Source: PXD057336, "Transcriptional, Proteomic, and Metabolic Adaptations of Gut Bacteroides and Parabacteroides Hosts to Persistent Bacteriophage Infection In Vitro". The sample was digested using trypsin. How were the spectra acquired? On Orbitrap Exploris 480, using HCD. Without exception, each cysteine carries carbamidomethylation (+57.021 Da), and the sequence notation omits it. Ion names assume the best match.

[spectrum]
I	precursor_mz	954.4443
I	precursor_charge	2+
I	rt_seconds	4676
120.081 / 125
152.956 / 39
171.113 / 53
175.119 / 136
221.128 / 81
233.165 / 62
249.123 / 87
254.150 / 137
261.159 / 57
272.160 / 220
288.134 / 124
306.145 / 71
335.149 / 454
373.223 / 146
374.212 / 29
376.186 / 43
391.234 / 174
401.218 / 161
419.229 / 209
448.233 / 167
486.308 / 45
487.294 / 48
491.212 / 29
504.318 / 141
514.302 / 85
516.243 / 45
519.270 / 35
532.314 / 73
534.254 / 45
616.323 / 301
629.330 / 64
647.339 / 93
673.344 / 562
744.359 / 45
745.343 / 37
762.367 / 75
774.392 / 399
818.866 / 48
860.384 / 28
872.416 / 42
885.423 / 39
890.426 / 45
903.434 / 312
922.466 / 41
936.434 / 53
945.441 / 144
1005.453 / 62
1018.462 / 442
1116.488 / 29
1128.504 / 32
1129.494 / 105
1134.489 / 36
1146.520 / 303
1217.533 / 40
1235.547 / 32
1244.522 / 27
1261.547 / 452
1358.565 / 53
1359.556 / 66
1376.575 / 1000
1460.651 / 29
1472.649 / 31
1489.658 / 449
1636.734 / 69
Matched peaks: y1+ +R (175.119); y2+ +C (335.149); y3+ +I (448.233); y4+ +A (519.270); y5+ +P (616.323); y6+ +G (673.344); y7+ +T (774.392); y8+ +E (903.434); y9+ +D (1018.462); y10+ +Q (1146.520); y11+ +D (1261.547); y12+ +D (1376.575); y13+ +L (1489.658); y14+ +F (1636.734); y14++ (818.866); b2+ +LG (171.113); b3+ +T (272.160); b4+ +F (419.229); b5+ +L (532.314); b6+ +D (647.339); b7+ +D (762.367); b8+ +Q (890.426); b9+ +D (1005.453); b10+ +E (1134.489); b11+ +T (1235.547); b14+ +GPA (1460.651); y8-H2O+ (885.423); y10-H2O+ (1128.504); y10-NH3+ (1129.494); y11-NH3+ (1244.522); y12-H2O+ (1358.565); y12-NH3+ (1359.556); y15-H2O++ (860.384); b3-H2O+ (254.150); b4-H2O+ (401.218); b5-H2O+ (514.302); b6-H2O+ (629.330); b7-H2O+ (744.359); b8-H2O+ (872.416); b10-H2O+ (1116.488); b11-H2O+ (1217.533); a4+ (391.234); a5+ (504.318); prec-H2O++ (945.441); int. TF-CO (221.128); int. FL-CO (233.165); int. TF (249.123); int. FL (261.159); int. GTF-H2O (288.134); int. GTF (306.145); int. FLD (376.186); int. FLDD (491.212); F immonium (120.081)
Rank 1: LGTFLDDQDETGPAICR (prob. 99%)
Mods: only the fixed ones
Precursor mass error: +0.5 ppm
Intensity explained: 94%
Backbone bonds with an ion: 15 of 16
Order not shown by the fragments: L1-G2